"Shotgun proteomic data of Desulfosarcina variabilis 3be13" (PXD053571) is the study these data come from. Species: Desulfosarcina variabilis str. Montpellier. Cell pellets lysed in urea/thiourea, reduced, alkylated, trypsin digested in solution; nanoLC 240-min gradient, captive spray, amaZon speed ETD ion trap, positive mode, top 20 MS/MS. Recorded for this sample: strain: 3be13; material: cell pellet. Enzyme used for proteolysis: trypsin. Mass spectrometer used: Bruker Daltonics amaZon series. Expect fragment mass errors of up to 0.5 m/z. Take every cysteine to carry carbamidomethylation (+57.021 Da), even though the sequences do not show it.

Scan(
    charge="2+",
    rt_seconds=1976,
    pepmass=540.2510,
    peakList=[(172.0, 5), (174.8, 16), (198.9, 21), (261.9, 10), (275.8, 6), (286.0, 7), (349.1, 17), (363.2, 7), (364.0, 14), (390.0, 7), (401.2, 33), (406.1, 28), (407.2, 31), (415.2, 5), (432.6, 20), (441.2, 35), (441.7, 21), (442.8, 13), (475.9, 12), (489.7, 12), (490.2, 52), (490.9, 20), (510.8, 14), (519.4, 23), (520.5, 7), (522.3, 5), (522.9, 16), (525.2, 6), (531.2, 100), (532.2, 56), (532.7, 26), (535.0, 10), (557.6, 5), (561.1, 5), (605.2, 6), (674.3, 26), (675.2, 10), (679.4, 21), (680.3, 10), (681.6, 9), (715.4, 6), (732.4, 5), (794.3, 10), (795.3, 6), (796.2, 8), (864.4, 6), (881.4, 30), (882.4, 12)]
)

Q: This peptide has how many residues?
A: Length: 10 residues.

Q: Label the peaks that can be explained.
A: y3 +SSR 349.1; y4 +G 406.1; y5 +I 519.4; y6 +C 679.4; y7 +D 794.3; y8 +S 881.4; y8²⁺ 441.2; y9²⁺ +P 489.7; b2 +TP 198.9; b3 +S 286.0; b4 +D 401.2; b5 +C 561.1; b6 +I 674.3; y8-NH3 864.4; prec-H2O²⁺ 531.2; y5 iso1 520.5; b6 iso1 675.2; y6 iso1 680.3; y7 iso1 795.3; y8 iso1 882.4

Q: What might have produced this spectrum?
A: TPSDCIGSSR (99%)

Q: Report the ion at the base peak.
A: The ion prec-H2O²⁺ accounts for m/z 531.2: the whole peptide after loss of water.

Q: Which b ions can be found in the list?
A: b2, b3, b4, b5 and b6.